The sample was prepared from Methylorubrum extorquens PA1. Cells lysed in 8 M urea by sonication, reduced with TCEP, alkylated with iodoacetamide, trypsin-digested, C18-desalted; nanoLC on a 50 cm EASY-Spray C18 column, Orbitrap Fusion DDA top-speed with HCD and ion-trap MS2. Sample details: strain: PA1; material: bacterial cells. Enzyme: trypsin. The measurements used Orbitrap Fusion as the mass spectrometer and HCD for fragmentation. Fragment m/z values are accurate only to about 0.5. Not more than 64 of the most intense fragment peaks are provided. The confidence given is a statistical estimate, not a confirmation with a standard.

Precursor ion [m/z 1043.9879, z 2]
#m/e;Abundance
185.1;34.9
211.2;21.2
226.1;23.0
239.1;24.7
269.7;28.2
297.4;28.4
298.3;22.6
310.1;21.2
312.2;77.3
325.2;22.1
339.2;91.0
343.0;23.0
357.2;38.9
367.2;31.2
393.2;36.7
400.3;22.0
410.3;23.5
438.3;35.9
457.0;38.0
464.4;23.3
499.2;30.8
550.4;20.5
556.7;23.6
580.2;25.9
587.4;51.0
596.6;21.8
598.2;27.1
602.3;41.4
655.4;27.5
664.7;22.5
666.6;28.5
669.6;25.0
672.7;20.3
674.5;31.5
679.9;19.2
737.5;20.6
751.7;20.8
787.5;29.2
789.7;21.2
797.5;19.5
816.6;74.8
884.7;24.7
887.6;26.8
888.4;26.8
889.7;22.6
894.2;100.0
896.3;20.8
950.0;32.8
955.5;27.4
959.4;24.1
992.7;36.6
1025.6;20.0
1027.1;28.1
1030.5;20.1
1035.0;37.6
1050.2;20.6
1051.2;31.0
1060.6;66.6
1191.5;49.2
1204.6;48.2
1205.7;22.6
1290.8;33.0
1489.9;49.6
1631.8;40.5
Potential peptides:
  DGQPTVAQVMTATLSC(cam)DHR | 0.99
Theoretical neutral mass: 2085.9572 Da
Error: +2.0 ppm
Explained intensity: 35%
Order not fixed by the main ion series: D1-Q3, P4-T5, C16-D17, H18-R19
Assignments:
y2: 312.2
y3-17: 410.3
b5: 499.2
y4: 587.4
y10(2+): 596.6
b6: 598.2
b7: 669.6
y5: 674.5
y6: 787.5
b8: 797.5
y7: 888.4
y16(2+): 894.2
y8: 959.4
precursor-18(2+): 1035.0
y9: 1060.6
y10: 1191.5
y11: 1290.8
y13: 1489.9